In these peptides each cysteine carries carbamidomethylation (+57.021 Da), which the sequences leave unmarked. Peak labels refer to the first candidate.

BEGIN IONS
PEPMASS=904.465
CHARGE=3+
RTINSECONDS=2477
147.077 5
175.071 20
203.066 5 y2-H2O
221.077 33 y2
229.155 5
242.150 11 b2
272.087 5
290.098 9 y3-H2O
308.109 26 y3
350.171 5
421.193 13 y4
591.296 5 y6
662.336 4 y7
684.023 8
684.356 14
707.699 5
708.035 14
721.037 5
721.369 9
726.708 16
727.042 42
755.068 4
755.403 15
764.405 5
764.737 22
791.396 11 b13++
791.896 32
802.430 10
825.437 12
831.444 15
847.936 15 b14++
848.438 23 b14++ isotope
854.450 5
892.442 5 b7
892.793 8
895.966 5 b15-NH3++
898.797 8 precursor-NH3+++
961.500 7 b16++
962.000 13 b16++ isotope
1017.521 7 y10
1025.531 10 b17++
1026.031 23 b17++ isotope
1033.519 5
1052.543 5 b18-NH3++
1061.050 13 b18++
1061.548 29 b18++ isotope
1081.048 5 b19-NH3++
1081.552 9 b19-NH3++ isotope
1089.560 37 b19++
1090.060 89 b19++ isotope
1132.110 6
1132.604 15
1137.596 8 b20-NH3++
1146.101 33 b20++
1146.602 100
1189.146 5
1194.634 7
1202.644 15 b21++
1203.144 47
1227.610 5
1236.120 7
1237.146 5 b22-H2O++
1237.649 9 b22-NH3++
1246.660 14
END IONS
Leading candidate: LQQTFHHSKEPTFLINQAGLLSSD (very likely)
Mods: none | Molecular formula: C121H187N33O38 | Theoretical neutral mass: 2710.3715 Da | Cleavages seen: 11 of 23 | Precursor neutral mass: 2710.373 Da | Residues whose order the peaks leave open: L1-Q2, Q3-H7, S8-F13, I15-N16, S23-D24

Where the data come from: Sample conditions: run type: standard. The method of fragmentation was HCD. The peptides are synthetic standards.